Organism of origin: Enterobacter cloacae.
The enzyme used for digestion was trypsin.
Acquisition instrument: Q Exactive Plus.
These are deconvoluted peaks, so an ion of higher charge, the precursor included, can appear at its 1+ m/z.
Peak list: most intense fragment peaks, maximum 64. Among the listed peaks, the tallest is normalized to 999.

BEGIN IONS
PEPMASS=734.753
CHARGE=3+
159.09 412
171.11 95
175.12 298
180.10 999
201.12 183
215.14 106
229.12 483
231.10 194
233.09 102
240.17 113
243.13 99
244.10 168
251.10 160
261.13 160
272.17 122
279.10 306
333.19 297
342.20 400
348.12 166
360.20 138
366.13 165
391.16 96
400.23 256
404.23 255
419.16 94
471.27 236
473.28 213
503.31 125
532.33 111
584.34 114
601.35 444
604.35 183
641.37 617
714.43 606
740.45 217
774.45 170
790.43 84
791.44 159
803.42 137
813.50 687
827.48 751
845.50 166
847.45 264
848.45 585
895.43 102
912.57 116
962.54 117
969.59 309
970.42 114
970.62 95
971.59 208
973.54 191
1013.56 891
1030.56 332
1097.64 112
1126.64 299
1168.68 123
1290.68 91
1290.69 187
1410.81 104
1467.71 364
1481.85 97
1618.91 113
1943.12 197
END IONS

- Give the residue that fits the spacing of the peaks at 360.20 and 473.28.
  A difference of 113.08 is observed; it matches leucine or isoleucine (L/I), residue mass 113.08.

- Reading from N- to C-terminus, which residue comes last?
  Arginine (R)

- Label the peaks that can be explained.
  175.12 = y1 +R, 360.20 = y3 +AN, 473.28 = y4 +L, 601.35 = y5 +Q, 714.43 = y6 +I, 813.50 = y7 +V, 912.57 = y8 +V, 969.59 = y9 +G, 1097.64 = y10 +Q, 1168.68 = y11 +A, 1410.81 = y13 +LE, 1481.85 = y14 +A, 1618.91 = y15 +H, 261.13 = b2 +LM(ox), 471.27 = b4 +PL, 1290.69 = b12, 532.33 = PLIHA internal

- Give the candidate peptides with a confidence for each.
  - LM(ox)PLIHALEAQGVVIQLANR: confident, 99%

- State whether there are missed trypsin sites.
  None present.

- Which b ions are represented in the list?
  b2, b4 and b12.

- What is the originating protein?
  23S rRNA (guanosine-2'-O-)-methyltransferase RlmB (rlmB, A0A7H8UA83), residues 36 to 55; it is shared, with other genes numbering 1.

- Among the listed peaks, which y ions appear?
  y1, y3, y4, y5, y6, y7, y8, y9, y10, y11, y13, y14 and y15.